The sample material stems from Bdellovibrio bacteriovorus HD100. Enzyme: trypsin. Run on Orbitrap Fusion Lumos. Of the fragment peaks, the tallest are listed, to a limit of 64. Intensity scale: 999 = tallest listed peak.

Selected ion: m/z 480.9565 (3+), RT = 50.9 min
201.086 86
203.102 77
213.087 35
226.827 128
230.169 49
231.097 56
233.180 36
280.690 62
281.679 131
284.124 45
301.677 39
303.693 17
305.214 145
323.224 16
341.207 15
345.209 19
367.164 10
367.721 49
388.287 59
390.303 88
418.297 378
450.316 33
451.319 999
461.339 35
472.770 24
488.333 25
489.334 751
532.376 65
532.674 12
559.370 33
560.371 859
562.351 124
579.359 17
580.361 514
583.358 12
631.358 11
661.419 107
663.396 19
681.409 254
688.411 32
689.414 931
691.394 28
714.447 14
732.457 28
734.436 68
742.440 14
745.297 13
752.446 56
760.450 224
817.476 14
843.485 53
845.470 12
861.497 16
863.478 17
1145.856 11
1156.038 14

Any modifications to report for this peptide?
Modified: yes (a TMTpro tag on the N-terminus and a TMTpro tag on K8).

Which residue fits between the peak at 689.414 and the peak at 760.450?
That is a gap of 71.036, so it matches alanine (A) (residue mass 71.037).

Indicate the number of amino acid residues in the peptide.
The peptide has 8 residues.

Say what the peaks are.
201.086,internal AE
203.102,internal TE-CO
213.087,internal TE-H2O
231.097,internal TE
281.679,y2-H2O^2
305.214,tag ion
341.207,y3^2
367.721,y4-H2O^2
390.303,a1
418.297,b1
451.319,y1
461.339,a2
489.334,b2
532.376,a3
560.371,b3
562.351,y2-H2O
580.361,y2
661.419,a4
663.396,y3-H2O
681.409,y3
689.414,b4
732.457,a5
734.436,y4-H2O
742.440,b5-H2O
752.446,y4
760.450,b5
843.485,b6-H2O
861.497,b6
863.478,y5-H2O

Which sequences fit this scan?
(tmtpro)-LAAEATEK(tmtpro)
Chance of being right: 99%

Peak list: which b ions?
b1, b2, b3, b4, b5 and b6.

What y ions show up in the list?
y1, y2, y3 and y4.

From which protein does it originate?
Large ribosomal subunit protein bL9 (rplI, Q6MRP1), residues 35 to 42.

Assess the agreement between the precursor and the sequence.
Calculation gives m/z 480.9566, hence an error of -0.3 ppm.